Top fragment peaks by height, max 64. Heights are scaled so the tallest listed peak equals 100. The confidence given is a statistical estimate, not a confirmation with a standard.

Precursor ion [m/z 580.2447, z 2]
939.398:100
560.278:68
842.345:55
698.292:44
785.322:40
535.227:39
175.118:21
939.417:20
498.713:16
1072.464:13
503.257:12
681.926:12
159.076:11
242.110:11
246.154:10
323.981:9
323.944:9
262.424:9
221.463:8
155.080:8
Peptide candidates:
1. YGPGSYGGMDR (prob. 99%)
Molecular formula: C49H70N14O17S; Mass error: -1.3 ppm; Matched intensity: 63%; Bond coverage: 7 of 10; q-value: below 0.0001; Taxon: Homo sapiens; Precursor neutral mass: 1158.475 Da; Termini: one end was not made by the enzyme
Assignments:
155.080  internal GP
175.118  y1
498.713  y10^2
535.227  y5
698.292  y6
785.322  y7
842.345  y8
939.398  y9

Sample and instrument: The sample derives from Homo sapiens. Recorded for this sample: strain: HCT116; material: cells; treatment: doxorubicin and biotin; dose: doxorubicin 1 µM; biotin 50 µM; time: 24 h; medium: McCoy's 5A with dialyzed FBS; extract: streptavidin enrichment of biotinylated proteins. Protein cleavage by trypsin. Instrument of acquisition: Q Exactive. The software merged each recognised isotope cluster into one peak at charge 1.